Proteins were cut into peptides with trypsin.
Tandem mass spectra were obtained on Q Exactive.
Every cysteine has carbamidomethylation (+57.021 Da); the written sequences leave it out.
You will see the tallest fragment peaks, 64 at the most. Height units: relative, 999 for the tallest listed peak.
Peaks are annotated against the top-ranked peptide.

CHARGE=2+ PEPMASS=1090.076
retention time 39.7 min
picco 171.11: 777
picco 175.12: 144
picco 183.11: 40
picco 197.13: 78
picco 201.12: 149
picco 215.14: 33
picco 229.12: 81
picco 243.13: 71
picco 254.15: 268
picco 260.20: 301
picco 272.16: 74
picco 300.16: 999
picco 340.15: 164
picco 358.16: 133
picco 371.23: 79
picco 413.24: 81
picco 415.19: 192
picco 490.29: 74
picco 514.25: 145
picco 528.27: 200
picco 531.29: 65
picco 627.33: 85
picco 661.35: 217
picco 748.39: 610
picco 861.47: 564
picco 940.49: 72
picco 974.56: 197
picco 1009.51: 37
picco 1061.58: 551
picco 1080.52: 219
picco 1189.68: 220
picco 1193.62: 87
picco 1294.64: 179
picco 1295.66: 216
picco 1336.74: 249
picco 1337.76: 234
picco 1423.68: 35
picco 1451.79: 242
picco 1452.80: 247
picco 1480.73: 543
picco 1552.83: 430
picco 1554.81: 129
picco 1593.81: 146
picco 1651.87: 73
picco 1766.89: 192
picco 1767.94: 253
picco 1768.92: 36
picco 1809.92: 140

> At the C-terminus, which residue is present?
Lysine, symbol K.

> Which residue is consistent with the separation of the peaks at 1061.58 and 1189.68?
Gap 128.10: lysine (K), residue mass 128.09.

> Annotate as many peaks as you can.
300.16  b3
171.11  b2
748.39  y7
861.47  y8
1061.58  y10
1552.83  y14
260.20  y2
1336.74  y12
1452.80  y13 isotope
1451.79  y13
1189.68  y11
661.35  y6
528.27  b5
974.56  y9
1766.89  y16
340.15  internal-EID-H2O
201.12  internal-VT
358.16  internal-EID
627.33  b6
413.24  b4
229.12  internal-ID
371.23  y3-H2O
272.16  a3
490.29  y4
1651.87  y15
940.49  y17^2
243.13  internal-LE
531.29  y10^2
183.11  internal-VT-H2O
215.14  internal-LE-CO

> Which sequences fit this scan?
1. GLEIDVTDFKSLLSGNTELK: 99%

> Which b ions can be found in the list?
b2, b3, b4, b5 and b6.